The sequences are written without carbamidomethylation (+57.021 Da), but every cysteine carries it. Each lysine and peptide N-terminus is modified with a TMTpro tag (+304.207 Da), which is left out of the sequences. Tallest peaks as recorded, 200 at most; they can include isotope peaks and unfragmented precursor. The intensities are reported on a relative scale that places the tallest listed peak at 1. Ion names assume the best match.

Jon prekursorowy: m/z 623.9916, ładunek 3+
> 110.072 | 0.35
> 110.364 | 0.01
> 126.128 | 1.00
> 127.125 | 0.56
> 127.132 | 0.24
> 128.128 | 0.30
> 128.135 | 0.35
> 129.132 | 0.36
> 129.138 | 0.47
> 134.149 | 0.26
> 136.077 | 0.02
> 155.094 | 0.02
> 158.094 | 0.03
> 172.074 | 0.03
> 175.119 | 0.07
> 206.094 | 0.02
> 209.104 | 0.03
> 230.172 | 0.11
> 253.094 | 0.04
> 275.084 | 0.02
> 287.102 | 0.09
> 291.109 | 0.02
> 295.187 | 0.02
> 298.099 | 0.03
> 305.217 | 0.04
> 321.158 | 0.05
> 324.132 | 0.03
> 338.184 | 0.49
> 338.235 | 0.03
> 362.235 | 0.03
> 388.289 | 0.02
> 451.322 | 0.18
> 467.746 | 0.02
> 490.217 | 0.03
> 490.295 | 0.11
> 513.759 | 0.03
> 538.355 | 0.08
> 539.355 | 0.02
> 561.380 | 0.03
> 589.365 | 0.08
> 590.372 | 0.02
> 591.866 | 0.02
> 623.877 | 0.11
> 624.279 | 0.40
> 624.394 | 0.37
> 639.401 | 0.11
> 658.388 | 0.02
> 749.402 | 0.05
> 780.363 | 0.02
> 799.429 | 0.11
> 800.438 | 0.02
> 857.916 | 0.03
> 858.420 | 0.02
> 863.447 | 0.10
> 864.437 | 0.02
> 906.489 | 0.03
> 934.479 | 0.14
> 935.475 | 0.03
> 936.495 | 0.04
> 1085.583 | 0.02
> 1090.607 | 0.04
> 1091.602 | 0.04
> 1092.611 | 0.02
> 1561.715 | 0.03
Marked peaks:
mz,ion
126.128,tag reporter
127.125,tag reporter
129.138,tag reporter
129.132,tag reporter
110.072,imm(H)
128.135,tag reporter
128.128,tag reporter
134.149,tag reporter
127.132,tag reporter
451.322,y1
934.479,b6
490.295,b2
639.401,y3
799.429,y4
863.447,b5
589.365,b3
538.355,y2
749.402,b4
305.217,cleaved tag
936.495,y5
209.104,internal-AH
298.099,internal-HC
561.380,a3
906.489,a6
935.475,b6 isotope
362.235,b1
275.084,internal-CN
590.372,b3 isotope
800.438,y4 isotope
539.355,y2 isotope
Putative IDs:
1. GQVCNAHCTSK (0.99)
Calculated mass: 1868.9482 Da | Precursor mass error: +2.5 ppm | Share of listed intensity explained: 69% | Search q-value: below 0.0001 | Taxon: Mus musculus | Order not shown by the fragments: none

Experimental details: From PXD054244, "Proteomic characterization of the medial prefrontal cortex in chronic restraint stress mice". Origin (species): Mus musculus. Recorded for this sample: material: medial prefrontal cortex. The protease used was trypsin. Run on Orbitrap Fusion Lumos.